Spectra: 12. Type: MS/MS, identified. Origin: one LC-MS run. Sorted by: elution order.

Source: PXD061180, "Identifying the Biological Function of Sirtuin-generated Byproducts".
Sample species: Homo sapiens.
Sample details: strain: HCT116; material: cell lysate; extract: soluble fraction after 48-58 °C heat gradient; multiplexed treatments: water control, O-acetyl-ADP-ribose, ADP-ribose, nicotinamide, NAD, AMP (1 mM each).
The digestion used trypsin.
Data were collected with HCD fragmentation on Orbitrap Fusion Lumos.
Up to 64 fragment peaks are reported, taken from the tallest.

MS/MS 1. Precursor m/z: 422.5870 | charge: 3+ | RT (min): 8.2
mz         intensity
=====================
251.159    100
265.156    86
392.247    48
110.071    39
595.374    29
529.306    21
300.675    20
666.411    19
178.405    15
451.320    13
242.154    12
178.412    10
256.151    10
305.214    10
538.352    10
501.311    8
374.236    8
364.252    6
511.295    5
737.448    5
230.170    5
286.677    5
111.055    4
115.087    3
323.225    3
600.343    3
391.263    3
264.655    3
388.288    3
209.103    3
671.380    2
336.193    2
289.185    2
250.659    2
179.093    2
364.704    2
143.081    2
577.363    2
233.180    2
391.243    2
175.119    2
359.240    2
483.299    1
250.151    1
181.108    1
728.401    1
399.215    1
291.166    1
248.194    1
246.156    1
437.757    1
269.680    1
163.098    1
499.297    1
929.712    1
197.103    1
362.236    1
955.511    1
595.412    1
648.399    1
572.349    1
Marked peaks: 451.32 [y1]; 538.35 [y2]; 269.68 [y2 2+]; 595.37 [y3]; 666.41 [y4]; 737.45 [y5]; 437.76 [y6 2+]; 392.25 [b1]; 529.31 [b2]; 265.16 [b2 2+]; 600.34 [b3]; 300.68 [b3 2+]; 671.38 [b4]; 336.19 [b4 2+]; 728.40 [b5]; 364.70 [b5 2+]; 577.36 [y3-H2O]; 289.19 [y3-H2O 2+]; 648.40 [y4-H2O]; 511.30 [b2-H2O]; 256.15 [b2-H2O 2+]; 399.22 [b6-H2O 2+]; 364.25 [a1]; 501.31 [a2]; 572.35 [a3]; 115.09 [internal AA-CO]; 143.08 [internal AA]; 181.11 [internal HA-CO]; 209.10 [internal HA]; 110.07 [immonium H]; 305.21 [whole tag]
Best candidate: [TMTpro]-SHAAGSK[TMTpro] [99%]
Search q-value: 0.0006
Protein match: Immortalization up-regulated protein (IMUP, Q9GZP8)
Position in protein: 68-74

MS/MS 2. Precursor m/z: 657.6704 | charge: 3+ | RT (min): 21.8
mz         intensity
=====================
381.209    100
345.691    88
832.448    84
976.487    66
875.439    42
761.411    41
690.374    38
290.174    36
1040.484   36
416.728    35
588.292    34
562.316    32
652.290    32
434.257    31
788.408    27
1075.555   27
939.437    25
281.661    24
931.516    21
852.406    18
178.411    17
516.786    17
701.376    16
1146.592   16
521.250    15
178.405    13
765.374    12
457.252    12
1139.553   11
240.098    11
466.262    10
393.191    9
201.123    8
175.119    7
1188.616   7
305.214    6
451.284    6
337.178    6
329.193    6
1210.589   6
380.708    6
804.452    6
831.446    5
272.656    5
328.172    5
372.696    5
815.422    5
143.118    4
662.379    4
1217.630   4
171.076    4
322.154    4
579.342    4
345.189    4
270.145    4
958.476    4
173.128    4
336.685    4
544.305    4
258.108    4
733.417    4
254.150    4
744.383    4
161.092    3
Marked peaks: 175.12 [y1]; 322.15 [y2]; 393.19 [y3]; 521.25 [y4]; 652.29 [y5]; 765.37 [y6]; 852.41 [y7]; 939.44 [y8]; 1040.48 [y9]; 1139.55 [y10]; 1210.59 [y11]; 434.26 [b1]; 562.32 [b2]; 690.37 [b3]; 761.41 [b4]; 832.45 [b5]; 931.52 [b6]; 329.19 [y3-CH4SO]; 457.25 [y4-CH4SO]; 588.29 [y5-CH4SO]; 701.38 [y6-CH4SO]; 788.41 [y7-CH4SO]; 875.44 [y8-CH4SO]; 976.49 [y9-CH4SO]; 1075.56 [y10-CH4SO]; 1146.59 [y11-CH4SO]; 1217.63 [y12-CH4SO]; 544.31 [b2-H2O]; 744.38 [b4-NH3]; 815.42 [b5-NH3]; 1188.62 [b9-H2O]; 662.38 [a3]; 733.42 [a4]; 804.45 [a5]; 305.21 [whole tag]
Best candidate: [TMTpro]-EQQAAVTSSIMQAM[Oxidation]R [99%]
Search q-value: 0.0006
Protein match: Enhancer of mRNA-decapping protein 4 (EDC4, Q6P2E9)
Position in protein: 1233-1247

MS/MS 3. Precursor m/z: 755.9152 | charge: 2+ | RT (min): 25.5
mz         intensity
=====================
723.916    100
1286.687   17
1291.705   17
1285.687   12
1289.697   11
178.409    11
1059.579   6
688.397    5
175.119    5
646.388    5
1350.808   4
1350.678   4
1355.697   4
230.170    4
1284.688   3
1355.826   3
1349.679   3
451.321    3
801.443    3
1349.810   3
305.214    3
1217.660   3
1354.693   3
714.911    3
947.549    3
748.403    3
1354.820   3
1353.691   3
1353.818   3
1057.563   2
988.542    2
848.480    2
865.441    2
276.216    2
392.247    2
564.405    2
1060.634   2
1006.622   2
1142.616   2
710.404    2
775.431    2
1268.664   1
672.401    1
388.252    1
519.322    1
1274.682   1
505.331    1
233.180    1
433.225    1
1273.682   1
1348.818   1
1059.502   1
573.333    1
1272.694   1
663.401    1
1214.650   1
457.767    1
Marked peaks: 175.12 [y1]; 646.39 [y6]; 775.43 [y7]; 988.54 [y9]; 1059.58 [y10]; 865.44 [b5]; 573.33 [b3-CH4SO]; 672.40 [b4-CH4SO]; 801.44 [b5-CH4SO]; 723.92 [p-CH4SO 2+]; 305.21 [whole tag]
Best candidate: [TMTpro]-M[Oxidation]ANVELSSLAR [90%]
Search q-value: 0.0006
Protein match: Acidic leucine-rich nuclear phosphoprotein 32 family member E (ANP32E, Q9BTT0)
Position in protein: 49-59

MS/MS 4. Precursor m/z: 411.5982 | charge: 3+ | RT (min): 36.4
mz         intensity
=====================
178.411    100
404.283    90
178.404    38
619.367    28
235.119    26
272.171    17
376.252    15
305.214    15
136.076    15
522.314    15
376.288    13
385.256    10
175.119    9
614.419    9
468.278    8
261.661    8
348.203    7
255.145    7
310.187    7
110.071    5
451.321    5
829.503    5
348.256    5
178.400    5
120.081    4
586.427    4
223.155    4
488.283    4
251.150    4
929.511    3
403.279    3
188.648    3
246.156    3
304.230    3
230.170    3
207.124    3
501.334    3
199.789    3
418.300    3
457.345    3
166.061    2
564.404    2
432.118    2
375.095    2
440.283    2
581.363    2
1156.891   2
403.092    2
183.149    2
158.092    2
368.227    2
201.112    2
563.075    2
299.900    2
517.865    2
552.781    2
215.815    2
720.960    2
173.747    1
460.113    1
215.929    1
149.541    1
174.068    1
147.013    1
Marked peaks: 175.12 [y1]; 272.17 [y2]; 385.26 [y3]; 522.31 [y4]; 261.66 [y4 2+]; 619.37 [y5]; 310.19 [y5 2+]; 829.50 [y7]; 404.28 [b1]; 501.33 [b2]; 614.42 [b3]; 158.09 [y1-NH3]; 255.15 [y2-NH3]; 368.23 [y3-NH3]; 376.29 [a1]; 586.43 [a3]; 207.12 [internal PH-CO]; 223.16 [internal HI-CO]; 235.12 [internal PH]; 251.15 [internal HI]; 348.20 [internal LPH]; 110.07 [immonium H]; 305.21 [whole tag]
Best candidate: [TMTpro]-VPLPHIPR [99%]
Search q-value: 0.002
Protein match: Axin-1 (AXIN1, O15169)
Position in protein: 366-373

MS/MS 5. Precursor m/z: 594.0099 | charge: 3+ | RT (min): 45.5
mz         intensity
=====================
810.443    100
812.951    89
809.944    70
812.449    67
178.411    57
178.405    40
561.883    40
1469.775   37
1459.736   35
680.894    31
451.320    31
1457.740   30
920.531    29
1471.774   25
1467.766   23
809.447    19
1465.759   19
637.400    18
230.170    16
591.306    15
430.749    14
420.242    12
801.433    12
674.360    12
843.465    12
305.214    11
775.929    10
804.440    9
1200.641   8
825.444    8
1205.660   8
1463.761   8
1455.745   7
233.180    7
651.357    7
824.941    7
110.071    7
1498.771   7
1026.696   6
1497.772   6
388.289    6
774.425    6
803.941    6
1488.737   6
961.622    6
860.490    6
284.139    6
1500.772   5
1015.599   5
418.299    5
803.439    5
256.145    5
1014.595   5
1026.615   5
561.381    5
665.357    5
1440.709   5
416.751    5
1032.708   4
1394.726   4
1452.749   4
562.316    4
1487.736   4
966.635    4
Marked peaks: 451.32 [y1]; 637.40 [y2]; 920.53 [y4]; 680.89 [y8 2+]; 420.24 [b1]; 591.31 [b3]; 860.49 [b5]; 430.75 [b5 2+]; 665.36 [b8 2+]; 843.47 [b5-NH3]; 305.21 [whole tag]
Best candidate: [TMTpro]-DGNLRPWWK[TMTpro] [99%]
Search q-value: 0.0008
Protein match: Endothelin-converting enzyme 1 (ECE1, P42892)
Position in protein: 623-631

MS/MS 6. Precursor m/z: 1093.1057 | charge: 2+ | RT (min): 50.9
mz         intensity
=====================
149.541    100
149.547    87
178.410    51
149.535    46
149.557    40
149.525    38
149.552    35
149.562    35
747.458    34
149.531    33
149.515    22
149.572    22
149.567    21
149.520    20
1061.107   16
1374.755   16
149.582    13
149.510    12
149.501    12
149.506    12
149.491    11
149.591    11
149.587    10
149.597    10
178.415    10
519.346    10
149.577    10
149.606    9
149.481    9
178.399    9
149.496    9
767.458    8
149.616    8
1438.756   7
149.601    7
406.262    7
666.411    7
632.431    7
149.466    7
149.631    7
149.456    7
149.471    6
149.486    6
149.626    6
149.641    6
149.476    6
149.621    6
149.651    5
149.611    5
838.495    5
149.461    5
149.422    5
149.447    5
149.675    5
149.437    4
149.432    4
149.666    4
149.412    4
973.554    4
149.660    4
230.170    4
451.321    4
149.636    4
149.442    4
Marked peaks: 451.32 [y1]; 666.41 [y3]; 767.46 [y4]; 838.50 [y5]; 1438.76 [y10]; 406.26 [b1]; 519.35 [b2]; 632.43 [b3]; 747.46 [b4]; 973.55 [b6]; 1374.76 [y10-CH4SO]; 1061.11 [p-CH4SO 2+]
Best candidate: [TMTpro]-TLIDPENM[Oxidation]LATTNK[TMTpro] [90%]
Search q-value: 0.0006
Protein match: Serine/threonine-protein phosphatase 4 regulatory subunit 3B (PPP4R3B, Q5MIZ7)
Position in protein: 443-456

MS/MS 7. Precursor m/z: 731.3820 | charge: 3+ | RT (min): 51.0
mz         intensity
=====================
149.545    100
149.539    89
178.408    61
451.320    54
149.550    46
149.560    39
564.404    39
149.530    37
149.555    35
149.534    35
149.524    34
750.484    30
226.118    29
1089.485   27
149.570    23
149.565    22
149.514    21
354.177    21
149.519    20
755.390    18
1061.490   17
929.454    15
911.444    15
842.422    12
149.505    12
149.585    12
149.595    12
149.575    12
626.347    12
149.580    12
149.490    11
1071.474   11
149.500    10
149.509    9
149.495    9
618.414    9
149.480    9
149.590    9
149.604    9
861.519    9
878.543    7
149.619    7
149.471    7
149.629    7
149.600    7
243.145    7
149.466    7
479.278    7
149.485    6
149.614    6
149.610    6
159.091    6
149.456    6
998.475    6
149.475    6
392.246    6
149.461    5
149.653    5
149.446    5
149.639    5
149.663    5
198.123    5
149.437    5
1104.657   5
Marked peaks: 451.32 [y1]; 564.40 [y2]; 750.48 [y3]; 878.54 [y4]; 392.25 [b1]; 479.28 [b2]; 626.35 [b3]; 755.39 [b4]; 842.42 [b5]; 929.45 [b6]; 1089.49 [b7]; 861.52 [y4-NH3]; 911.44 [b6-H2O]; 1071.47 [b7-H2O]; 1061.49 [a7]; 354.18 [internal PQQ]; 159.09 [immonium W]
Best candidate: [TMTpro]-SSFESSC[Carbamidomethyl]PQQWIK[TMTpro] [99%]
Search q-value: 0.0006
Protein match: Cytochrome c oxidase assembly factor 6 homolog (COA6, Q5JTJ3)
Position in protein: 84-96

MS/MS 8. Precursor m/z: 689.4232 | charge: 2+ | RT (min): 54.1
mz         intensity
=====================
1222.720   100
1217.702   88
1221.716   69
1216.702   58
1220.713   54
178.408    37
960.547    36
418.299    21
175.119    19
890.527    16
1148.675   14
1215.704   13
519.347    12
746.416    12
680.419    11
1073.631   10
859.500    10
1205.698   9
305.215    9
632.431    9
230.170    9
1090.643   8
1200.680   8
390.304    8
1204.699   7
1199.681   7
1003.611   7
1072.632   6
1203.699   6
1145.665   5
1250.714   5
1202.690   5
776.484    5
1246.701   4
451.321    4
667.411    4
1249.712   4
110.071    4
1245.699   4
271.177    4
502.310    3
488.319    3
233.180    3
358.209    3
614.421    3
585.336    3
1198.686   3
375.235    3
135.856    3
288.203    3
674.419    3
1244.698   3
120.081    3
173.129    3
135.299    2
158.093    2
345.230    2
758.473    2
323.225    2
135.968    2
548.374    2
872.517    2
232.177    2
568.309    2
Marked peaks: 175.12 [y1]; 288.20 [y2]; 375.24 [y3]; 488.32 [y4]; 746.42 [y7]; 859.50 [y8]; 960.55 [y9]; 418.30 [b1]; 519.35 [b2]; 632.43 [b3]; 776.48 [b5]; 890.53 [b6]; 1003.61 [b7]; 1090.64 [b8]; 158.09 [y1-NH3]; 271.18 [y2-NH3]; 358.21 [y3-NH3]; 585.34 [y5-NH3]; 614.42 [b3-H2O]; 758.47 [b5-H2O]; 872.52 [b6-H2O]; 1072.63 [b8-H2O]; 390.30 [a1]; 680.42 [p-H2O 2+]; 305.22 [whole tag]
Best candidate: [TMTpro]-LTIGSNLSIR [99%]
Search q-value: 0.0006
Protein match: X-ray repair cross-complementing protein 5 (XRCC5, P13010)
Position in protein: 251-260

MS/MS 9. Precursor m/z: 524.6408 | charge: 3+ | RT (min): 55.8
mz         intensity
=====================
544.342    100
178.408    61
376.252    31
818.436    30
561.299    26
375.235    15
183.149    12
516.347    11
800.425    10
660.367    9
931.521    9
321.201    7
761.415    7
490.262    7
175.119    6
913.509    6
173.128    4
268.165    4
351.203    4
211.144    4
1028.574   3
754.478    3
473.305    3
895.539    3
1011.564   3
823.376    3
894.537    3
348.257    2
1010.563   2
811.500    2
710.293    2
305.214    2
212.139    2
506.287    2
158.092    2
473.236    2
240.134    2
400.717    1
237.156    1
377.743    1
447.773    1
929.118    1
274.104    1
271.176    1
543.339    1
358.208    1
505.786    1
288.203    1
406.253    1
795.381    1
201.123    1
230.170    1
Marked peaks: 175.12 [y1]; 288.20 [y2]; 375.24 [y3]; 490.26 [y4]; 561.30 [y5]; 660.37 [y6]; 761.42 [y7]; 818.44 [y8]; 931.52 [y9]; 1028.57 [y10]; 376.25 [b1]; 473.31 [b2]; 544.34 [b3]; 754.48 [b5]; 811.50 [b6]; 158.09 [y1-NH3]; 271.18 [y2-NH3]; 358.21 [y3-NH3]; 473.24 [y4-NH3]; 800.43 [y8-H2O]; 400.72 [y8-H2O 2+]; 913.51 [y9-H2O]; 1010.56 [y10-H2O]; 505.79 [y10-H2O 2+]; 894.54 [b7-H2O]; 348.26 [a1]; 516.35 [a3]; 173.13 [internal TV-CO]; 183.15 [internal PL-CO]; 201.12 [internal TV]; 211.14 [internal PL]; 268.17 [internal PLG]; 274.10 [internal ADS]; 305.21 [whole tag]; 895.54 [b7-H2O iso1]
Best candidate: [TMTpro]-APAPLGTVADSLR [99%]
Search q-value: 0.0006
Protein match: SH2 domain-containing protein 3A (SH2D3A, Q9BRG2)
Position in protein: 187-199

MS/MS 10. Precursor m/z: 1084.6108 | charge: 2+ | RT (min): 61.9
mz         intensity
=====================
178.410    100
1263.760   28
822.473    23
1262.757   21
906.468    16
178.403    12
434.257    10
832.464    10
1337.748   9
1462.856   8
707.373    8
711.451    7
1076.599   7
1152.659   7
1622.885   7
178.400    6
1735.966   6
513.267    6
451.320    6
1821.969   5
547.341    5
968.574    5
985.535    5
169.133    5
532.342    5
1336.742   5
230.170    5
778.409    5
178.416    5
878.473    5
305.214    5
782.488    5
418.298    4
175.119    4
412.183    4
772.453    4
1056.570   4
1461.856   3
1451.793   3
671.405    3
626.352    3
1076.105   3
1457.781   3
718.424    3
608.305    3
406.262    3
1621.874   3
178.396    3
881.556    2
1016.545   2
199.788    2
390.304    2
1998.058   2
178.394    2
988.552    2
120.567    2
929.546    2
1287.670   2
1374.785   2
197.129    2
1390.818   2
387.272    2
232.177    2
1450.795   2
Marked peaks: 175.12 [y1]; 387.27 [y3]; 711.45 [y7]; 782.49 [y8]; 881.56 [y9]; 1262.76 [y13]; 1390.82 [y14]; 1461.86 [y15]; 1621.87 [y16]; 434.26 [b1]; 547.34 [b2]; 707.37 [b3]; 778.41 [b4]; 906.47 [b5]; 1287.67 [b9]; 1457.78 [b11]; 406.26 [a1]; 878.47 [a5]; 1076.11 [p-NH3 2+]; 305.21 [whole tag]; 1076.60 [p-NH3 2+ iso1]; 1263.76 [y13 iso1]
Best candidate: [TMTpro]-ELC[Carbamidomethyl]AQPGQVVAPGAVLVR [99%]
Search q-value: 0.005
Protein match: RNA polymerase II subunit A C-terminal domain phosphatase (CTDP1, Q9Y5B0)
Position in protein: 93-110

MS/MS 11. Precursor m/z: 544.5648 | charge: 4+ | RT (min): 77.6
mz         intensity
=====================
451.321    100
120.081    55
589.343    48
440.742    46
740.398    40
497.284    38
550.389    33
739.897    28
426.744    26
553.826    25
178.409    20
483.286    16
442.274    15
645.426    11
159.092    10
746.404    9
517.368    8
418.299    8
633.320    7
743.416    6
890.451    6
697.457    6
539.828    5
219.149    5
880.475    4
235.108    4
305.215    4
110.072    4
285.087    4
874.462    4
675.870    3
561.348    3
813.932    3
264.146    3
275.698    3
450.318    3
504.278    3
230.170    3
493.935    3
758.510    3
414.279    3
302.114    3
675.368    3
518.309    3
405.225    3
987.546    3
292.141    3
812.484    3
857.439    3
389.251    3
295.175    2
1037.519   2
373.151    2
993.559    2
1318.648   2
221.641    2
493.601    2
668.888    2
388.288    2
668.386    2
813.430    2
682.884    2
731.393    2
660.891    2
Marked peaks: 451.32 [y1]; 550.39 [y2]; 275.70 [y2 2+]; 697.46 [y3]; 812.48 [y4]; 442.27 [b1]; 221.64 [b1 2+]; 589.34 [b2]; 295.18 [b2 2+]; 743.42 [b4]; 880.48 [b5]; 440.74 [b5 2+]; 993.56 [b6]; 497.28 [b6 2+]; 553.83 [b7 2+]; 739.90 [b10 2+]; 493.60 [b10 3+]; 813.43 [b11 2+]; 668.39 [b3-H2O]; 414.28 [a1]; 561.35 [a2]; 292.14 [internal PGH]; 302.11 [internal WD]; 373.15 [internal AWD]; 405.23 [internal PGHL]; 518.31 [internal PGHLL]; 110.07 [immonium H]; 120.08 [immonium F]; 159.09 [immonium W]; 305.22 [whole tag]; 493.94 [b10 3+ iso1]; 740.40 [b10 2+ iso1]; 813.93 [b11 2+ iso1]
Best candidate: [TMTpro]-HFPGHLLAWDFVK[TMTpro] [99%]
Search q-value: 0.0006
Protein match: Leucyl-cystinyl aminopeptidase (LNPEP, Q9UIQ6)
Position in protein: 934-946

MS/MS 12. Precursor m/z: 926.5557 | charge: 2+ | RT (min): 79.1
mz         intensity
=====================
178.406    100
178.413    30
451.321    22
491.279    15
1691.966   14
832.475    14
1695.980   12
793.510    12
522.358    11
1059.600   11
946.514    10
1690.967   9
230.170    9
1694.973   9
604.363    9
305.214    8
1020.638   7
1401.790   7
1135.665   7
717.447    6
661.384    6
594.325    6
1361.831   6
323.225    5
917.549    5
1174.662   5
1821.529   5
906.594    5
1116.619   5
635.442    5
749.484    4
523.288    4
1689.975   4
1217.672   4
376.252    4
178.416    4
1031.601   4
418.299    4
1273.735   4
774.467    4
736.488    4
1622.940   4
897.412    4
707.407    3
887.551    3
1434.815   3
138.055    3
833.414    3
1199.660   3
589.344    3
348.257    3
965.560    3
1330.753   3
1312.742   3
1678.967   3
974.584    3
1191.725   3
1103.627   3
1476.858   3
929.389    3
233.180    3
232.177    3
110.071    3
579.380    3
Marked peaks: 451.32 [y1]; 579.38 [y2]; 749.48 [y4]; 965.56 [y6]; 1191.73 [y8]; 1434.82 [y11]; 418.30 [b1]; 661.38 [b4]; 774.47 [b5]; 887.55 [b6]; 974.58 [b7]; 1103.63 [b8]; 1174.66 [b9]; 1273.74 [b10]; 1401.79 [b11]; 917.55 [p-H2O 2+]; 305.21 [whole tag]
Best candidate: [TMTpro]-LGADLLSEAVQK[TMTpro] [99%]
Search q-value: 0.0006
Protein match: Probable ATP-dependent RNA helicase DDX59 (DDX59, Q5T1V6)
Position in protein: 455-466